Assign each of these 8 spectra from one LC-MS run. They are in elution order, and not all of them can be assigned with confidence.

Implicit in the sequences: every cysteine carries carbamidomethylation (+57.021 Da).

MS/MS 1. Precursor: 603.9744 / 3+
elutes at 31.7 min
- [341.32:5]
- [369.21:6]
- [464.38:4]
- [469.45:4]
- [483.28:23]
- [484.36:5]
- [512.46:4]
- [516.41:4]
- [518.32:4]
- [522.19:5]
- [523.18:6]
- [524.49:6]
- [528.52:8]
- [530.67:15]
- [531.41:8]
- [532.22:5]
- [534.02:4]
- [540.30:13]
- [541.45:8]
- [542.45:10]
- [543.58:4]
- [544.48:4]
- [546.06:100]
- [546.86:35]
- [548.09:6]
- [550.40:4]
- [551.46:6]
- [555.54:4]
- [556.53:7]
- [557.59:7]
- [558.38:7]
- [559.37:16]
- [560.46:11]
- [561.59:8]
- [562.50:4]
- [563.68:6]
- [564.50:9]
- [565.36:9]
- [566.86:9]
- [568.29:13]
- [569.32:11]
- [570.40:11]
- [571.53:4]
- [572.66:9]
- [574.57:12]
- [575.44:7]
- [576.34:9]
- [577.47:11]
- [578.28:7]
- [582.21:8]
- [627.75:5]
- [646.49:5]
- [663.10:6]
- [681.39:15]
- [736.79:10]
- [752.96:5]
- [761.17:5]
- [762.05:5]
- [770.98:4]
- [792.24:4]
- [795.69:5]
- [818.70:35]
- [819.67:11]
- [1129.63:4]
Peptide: SSPS[+27.9949]VAKDDTLVVNGHR
P(correct): 0.50
Close rivals: S[+27.9949]SPSVAKDDTLVVNGHR (prob. 0.10); SS[+27.9949]PSVAKDDTLVVNGHR (prob. 0.10); [+27.9949]-SSPSVAKDDTLVVNGHR (prob. 0.10)
Neutral mass: 1808.901 Da
Peak annotations for the leading candidate: 546.06 y15(3+) or b16(3+), 818.70 y15(2+) or b16(2+), 483.28 y4, 681.39 y6, 582.21 y5, 484.36 y4+i, 1129.63 b11

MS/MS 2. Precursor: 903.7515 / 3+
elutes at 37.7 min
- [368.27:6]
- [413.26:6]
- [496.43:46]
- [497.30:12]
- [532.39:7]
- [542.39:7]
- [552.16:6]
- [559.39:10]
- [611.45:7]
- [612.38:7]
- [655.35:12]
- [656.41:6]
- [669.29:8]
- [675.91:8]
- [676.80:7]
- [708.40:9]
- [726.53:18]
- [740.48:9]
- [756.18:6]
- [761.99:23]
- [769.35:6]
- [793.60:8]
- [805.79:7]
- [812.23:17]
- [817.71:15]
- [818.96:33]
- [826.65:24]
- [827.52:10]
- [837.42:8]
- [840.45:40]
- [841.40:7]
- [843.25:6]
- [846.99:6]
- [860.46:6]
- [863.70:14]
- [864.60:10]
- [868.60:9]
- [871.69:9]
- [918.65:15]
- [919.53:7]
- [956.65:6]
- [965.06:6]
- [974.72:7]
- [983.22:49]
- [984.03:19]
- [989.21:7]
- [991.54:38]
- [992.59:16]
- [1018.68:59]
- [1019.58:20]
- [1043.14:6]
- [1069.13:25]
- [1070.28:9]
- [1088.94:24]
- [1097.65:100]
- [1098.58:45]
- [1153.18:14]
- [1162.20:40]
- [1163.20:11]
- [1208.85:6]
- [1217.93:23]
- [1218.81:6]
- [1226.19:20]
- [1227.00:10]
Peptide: EQQEGTAEALEATETEPPQHGSNVR at M+1
P(correct): 0.99
Modified residues: none
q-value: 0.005
Source protein: Uncharacterized protein (TCDM_08375, V5ASD7)
Neutral mass: 2708.233 Da (M+1 peak)
Order not fixed by the main ion series: E1-Q2, A9-L10, T15-E16, G21-R25
Peak annotations: 1097.65 y21(2+), 1018.68 y19(2+), 983.22 y18(2+), 496.43 y9(2+), 1162.20 y22(2+), 991.54 y9, 1069.13 y20(2+), 826.65 y15(2+), 761.99 y14(2+), 1226.19 y23(2+), 726.53 y13(2+), 992.59 y9+i, 918.65 y17(2+), 655.35 b6-H2O, 675.91 y12(2+), 669.29 y6, 532.39 y5, 611.45 y11(2+), 956.65 b18(2+), 368.27 b3-H2O, 656.41 b6-H2O+i

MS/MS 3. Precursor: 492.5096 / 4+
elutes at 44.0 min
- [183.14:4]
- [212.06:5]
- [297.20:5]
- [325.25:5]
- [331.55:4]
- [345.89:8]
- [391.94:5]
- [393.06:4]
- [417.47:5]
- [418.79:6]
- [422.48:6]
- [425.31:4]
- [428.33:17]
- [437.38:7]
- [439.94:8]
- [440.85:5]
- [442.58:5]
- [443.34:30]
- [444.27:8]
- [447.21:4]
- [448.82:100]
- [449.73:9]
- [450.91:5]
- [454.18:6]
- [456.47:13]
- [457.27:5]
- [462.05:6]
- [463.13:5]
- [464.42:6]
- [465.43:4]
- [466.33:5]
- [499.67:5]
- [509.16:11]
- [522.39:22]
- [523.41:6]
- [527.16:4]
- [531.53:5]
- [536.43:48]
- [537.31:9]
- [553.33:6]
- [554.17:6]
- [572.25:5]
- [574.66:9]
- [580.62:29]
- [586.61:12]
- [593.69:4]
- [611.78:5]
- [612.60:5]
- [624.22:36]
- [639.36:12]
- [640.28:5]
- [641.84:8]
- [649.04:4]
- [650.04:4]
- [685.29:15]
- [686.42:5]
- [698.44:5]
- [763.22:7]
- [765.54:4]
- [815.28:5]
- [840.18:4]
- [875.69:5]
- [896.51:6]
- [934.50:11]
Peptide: PLQVDHLMHPNIEPGAAK
P(correct): 0.99
Modified residues: none
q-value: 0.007
Source protein: pyruvate, phosphate dikinase (TCDM_00696, V5BBD4)
Neutral mass: 1966.009 Da
Order not fixed by the main ion series: Q3-V4, L7-M8, P10-N11, P14-K18
Peak annotations: 448.82 y9(2+), 536.43 b9(2+), 624.22 y17(3+), 443.34 y5, 428.33 b11(3+), 685.29 y7, 586.61 y16(3+), 639.36 y12(2+), 509.16 b13(3+), 934.50 b8, 444.27 y5+i, 345.89 b6(2+) or y4, 641.84 b11(2+), 896.51 y9, 553.33 b5, 572.25 y6, 686.42 y7+i, 698.44 b12(2+), 765.54 y14(2+), 183.14 a2

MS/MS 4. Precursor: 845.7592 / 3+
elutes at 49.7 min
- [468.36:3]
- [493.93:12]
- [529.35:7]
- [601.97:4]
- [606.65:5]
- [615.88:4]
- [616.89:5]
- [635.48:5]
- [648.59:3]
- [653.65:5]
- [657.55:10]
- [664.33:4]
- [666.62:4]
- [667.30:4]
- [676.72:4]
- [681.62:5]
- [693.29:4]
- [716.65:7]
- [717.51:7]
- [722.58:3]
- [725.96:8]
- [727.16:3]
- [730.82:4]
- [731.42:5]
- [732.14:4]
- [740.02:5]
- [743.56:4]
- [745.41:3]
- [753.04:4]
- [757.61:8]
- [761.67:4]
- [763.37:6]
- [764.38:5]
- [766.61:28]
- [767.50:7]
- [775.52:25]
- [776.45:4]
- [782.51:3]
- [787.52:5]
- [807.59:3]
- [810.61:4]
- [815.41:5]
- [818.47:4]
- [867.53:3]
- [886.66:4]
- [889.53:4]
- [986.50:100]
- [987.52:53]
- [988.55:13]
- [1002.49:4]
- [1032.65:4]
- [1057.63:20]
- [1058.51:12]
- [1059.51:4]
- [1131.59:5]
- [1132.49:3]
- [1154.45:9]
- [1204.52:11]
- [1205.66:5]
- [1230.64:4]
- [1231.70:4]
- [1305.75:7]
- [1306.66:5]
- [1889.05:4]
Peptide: VETGTM[+15.9949]KPGDVVTFAPANVT[+27.9949]TEVK
P(correct): 0.20
Close rivals: VETGTM[+15.9949]KPGDVVTFAPANVTT[+27.9949]EVK (prob. 0.20)
Neutral mass: 2534.256 Da
Peak annotations for the leading candidate: 986.50 y9, 987.52 y9+i, 766.61 b15-H2O(2+), 775.52 b15(2+), 1057.63 y10, 493.93 y9(2+), 1058.51 y10+i, 1204.52 y11, 657.55 b13-H2O(2+), 1154.45 y22(2+), 529.35 y10(2+), 1305.75 y12, 763.37 b7, 1205.66 y11+i, 1131.59 b11, 1306.66 y12+i, 740.02 b14(2+), 666.62 b13(2+), 818.47 y7, 889.53 y8, 1230.64 b12, 615.88 b12(2+), 1032.65 b10, 1132.49 b11+i, 745.41 b7-H2O

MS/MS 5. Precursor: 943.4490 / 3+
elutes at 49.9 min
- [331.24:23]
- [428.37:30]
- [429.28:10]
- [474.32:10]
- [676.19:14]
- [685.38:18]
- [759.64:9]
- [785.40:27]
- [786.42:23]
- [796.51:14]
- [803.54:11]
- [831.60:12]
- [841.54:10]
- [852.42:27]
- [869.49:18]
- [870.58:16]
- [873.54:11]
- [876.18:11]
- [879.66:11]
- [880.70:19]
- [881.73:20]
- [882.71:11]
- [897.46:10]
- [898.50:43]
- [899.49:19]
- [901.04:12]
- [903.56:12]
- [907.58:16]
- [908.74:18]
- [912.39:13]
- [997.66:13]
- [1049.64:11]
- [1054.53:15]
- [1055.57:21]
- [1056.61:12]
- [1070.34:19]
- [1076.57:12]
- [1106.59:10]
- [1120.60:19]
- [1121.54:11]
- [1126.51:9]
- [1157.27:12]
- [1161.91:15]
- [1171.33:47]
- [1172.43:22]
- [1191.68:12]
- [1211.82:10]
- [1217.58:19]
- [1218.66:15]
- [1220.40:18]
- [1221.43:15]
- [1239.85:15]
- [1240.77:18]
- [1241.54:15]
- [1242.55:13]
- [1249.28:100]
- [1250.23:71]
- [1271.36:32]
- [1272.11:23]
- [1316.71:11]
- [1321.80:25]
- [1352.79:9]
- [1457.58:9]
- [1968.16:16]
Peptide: NATTVTTSGKDEFSFDEVITHTDPSK at M+1
P(correct): 0.99
Modified residues: none
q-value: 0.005
Source protein: Present in the outer mitochondrial membrane proteome 22 (C4B63_9g383, A0A2V2VUD0)
Neutral mass: 2827.325 Da (M+1 peak)
Order not fixed by the main ion series: N1-A2, T4-V5, S8-D11, E12-F13, S14-D16, T20-T22, P24-K26
Peak annotations: 1249.28 b23(2+), 1171.33 y21(2+), 898.50 y8, 1271.36 y23(2+), 428.37 y4-H2O, 785.40 y7, 1321.80 y24(2+), 331.24 y3, 881.73 y24(3+), 1120.60 y20(2+), 899.49 y8+i, 1070.34 y19(2+), 997.66 y9, 1076.57 b11, 1191.68 b22(2+), 1211.82 y22-H2O(2+), 429.28 y4-H2O+i, 1126.51 y10, 1352.79 b13

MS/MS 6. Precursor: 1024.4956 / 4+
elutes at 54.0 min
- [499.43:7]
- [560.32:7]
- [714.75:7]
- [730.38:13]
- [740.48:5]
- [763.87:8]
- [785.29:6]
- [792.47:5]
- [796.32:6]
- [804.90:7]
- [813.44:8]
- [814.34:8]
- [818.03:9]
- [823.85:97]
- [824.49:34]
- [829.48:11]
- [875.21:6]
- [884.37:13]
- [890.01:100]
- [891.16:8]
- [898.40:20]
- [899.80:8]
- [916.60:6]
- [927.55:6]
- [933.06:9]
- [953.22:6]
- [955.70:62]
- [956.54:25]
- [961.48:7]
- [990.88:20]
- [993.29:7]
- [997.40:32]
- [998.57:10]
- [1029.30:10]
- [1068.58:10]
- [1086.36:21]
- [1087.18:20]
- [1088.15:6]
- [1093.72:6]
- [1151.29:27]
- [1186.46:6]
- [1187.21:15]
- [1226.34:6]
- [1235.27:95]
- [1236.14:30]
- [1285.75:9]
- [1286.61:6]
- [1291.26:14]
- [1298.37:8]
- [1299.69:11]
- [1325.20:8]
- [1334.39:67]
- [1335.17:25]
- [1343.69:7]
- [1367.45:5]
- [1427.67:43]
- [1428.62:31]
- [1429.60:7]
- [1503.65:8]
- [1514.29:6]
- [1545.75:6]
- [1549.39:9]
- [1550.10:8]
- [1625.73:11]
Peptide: RTPTAEELVADDEPTPAEDFPNDAVVSQTALGENPNKR at M+1
P(correct): 0.90
Modified residues: none
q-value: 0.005
Source protein: Centromere protein J C-terminal domain-containing protein (TCDM_04110, V5B213)
Neutral mass: 4093.953 Da (M+1 peak)
Order not fixed by the main ion series: R1-E7, P21-D23, A24-A30, G32-R38
Peak annotations: 890.01 y25(3+), 823.85 y23(3+), 1235.27 y23(2+), 1334.39 y25(2+), 955.70 y18(2+), 1427.67 b13, 997.40 b9, 1428.62 b13+i, 1151.29 y21(2+), 1086.36 y20(2+), 898.40 b8, 1625.73 b15, 1068.58 b10, 1029.30 y19(2+), 1549.39 y29(2+), 1285.75 y24(2+), 933.06 y26(3+), 1325.20 y25-H2O(2+), 814.34 y7, 813.44 b15(2+), 1186.46 y22(2+), 796.32 y7-H2O, 927.55 y8, 785.29 b7, 792.47 y15(2+)

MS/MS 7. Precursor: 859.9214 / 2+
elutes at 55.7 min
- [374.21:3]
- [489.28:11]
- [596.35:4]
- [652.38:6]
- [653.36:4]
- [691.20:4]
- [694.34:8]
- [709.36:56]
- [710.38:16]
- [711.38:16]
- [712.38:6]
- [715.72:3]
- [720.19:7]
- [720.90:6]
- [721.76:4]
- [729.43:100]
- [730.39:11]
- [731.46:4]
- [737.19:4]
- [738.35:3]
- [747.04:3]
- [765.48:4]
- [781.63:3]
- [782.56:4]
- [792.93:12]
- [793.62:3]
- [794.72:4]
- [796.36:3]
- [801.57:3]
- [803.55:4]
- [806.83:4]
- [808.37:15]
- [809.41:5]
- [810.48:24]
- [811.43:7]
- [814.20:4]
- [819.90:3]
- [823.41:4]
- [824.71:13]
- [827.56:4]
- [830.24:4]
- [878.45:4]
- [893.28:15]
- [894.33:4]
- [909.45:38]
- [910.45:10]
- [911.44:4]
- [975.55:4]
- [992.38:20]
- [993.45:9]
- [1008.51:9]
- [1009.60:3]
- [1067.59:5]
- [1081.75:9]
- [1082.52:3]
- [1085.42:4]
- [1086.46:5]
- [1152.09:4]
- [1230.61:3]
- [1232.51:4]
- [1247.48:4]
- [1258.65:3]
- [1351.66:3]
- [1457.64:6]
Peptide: [+26.0157]-VLENNDVTVGYDAQR
P(correct): 0.85
Modified residues: an acetaldehyde adduct on the N-terminus
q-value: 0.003
Neutral mass: 1717.828 Da
Order not fixed by the main ion series: V1-E3, A13-R15
Peak annotations: 709.36 y6, 909.45 y8, 810.48 b7, 710.38 y6+i, 711.38 b6, 808.37 y7, 489.28 y4, 910.45 y8+i, 1008.51 y9, 694.34 b6-NH3, 811.43 b7+i, 712.38 b6+i, 652.38 y5, 809.41 y7+i, 1067.59 b10, 911.44 b8, 596.35 b5, 1230.61 b11, 374.21 y3, 1009.60 y9+i, 1351.66 y12

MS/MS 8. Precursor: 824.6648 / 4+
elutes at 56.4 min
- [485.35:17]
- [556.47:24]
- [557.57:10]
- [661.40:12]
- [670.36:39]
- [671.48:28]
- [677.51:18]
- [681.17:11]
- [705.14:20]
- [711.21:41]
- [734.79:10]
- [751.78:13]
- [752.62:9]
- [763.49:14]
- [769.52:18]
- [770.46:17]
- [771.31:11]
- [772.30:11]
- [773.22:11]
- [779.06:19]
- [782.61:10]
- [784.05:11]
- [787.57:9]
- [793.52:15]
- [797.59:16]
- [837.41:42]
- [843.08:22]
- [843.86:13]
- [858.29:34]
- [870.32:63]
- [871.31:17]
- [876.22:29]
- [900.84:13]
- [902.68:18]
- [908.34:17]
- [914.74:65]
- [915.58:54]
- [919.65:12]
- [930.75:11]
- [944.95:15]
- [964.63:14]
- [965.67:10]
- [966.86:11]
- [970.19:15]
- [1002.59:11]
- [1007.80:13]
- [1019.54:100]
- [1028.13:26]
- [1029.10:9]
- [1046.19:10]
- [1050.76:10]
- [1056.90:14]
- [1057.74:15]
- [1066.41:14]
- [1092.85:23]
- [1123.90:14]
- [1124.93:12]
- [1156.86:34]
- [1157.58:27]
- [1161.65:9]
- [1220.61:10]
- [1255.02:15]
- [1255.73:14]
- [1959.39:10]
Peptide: TMQIQHEAREEFVDLPEEELTVNPALQK at M+1
P(correct): 0.80
Neutral mass: 3294.630 Da (M+1 peak)
Peak annotations: 914.74 b15(2+), 870.32 y8, 670.36 y6, 858.29 b14(2+), 1156.86 b19(2+), 556.47 y5, 843.08 b21(3+), 769.52 y7, 677.51 b11(2+), 871.31 y8+i, 970.19 b25(3+), 1007.80 b26(3+), 557.57 y5+i

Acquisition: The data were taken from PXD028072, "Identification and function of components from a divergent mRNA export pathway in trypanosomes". Sampled organism(s): Trypanosoma cruzi Dm28c. Conditions of this sample: strain: Dm28c; genotype: wild type. Proteins were digested with trypsin. Instrument for these spectra: LTQ Orbitrap XL ETD. Low-resolution MS/MS; allow 0.5 m/z on fragment masses.